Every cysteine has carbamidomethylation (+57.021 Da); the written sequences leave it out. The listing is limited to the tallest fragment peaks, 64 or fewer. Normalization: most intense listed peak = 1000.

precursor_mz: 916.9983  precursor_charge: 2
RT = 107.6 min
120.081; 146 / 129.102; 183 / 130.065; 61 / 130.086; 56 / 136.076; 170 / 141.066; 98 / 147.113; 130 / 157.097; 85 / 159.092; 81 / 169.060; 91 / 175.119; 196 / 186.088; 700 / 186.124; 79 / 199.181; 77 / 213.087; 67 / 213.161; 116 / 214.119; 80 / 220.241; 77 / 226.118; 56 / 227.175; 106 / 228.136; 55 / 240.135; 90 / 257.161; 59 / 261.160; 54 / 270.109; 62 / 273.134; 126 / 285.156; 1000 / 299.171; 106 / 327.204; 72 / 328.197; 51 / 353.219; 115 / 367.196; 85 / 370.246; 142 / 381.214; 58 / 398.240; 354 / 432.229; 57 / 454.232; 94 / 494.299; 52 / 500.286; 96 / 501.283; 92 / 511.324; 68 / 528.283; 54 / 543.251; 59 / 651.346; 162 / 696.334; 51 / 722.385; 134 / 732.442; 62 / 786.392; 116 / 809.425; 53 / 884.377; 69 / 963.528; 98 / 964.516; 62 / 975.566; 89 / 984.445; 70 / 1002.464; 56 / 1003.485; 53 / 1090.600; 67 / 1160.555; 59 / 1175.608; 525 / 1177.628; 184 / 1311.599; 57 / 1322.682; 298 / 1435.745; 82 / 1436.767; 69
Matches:
1. ANVLIFPDIQAGNIGYK, near certain, 99%
Formula: C85H133N21O24
Error: -0.6 ppm
Explained intensity: 66%
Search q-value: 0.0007
Order not fixed by the main ion series: A1-N2, P7-D8, I9-Q10, G12-I14, G15-Y16
Peak assignments: y(1) at 147.113, y(3) at 367.196, y(6) at 651.346, y(7) at 722.385, y(9) at 963.528, y(11) at 1175.608, y(12) at 1322.682, b(2) at 186.088, b(3) at 285.156, b(4) at 398.240, b(5) at 511.324, y(1)-H2O at 129.102, y(1)-NH3 at 130.086, b(2)-NH3 at 169.060, b(4)-NH3 at 381.214, b(5)-NH3 at 494.299, a(3) at 257.161, a(4) at 370.246, NV-CO internal at 186.124, LI-CO internal at 199.181, PD internal at 213.087, VL internal at 213.161, NV internal at 214.119, LI internal at 227.175, NI internal at 228.136, IF internal at 261.160, NVL internal at 327.204, PDIQ internal at 454.232, imm. F at 120.081, imm. Y at 136.076

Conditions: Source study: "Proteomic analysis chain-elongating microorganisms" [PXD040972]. Enzyme: trypsin. Instrument = Q Exactive; fragmentation = HCD.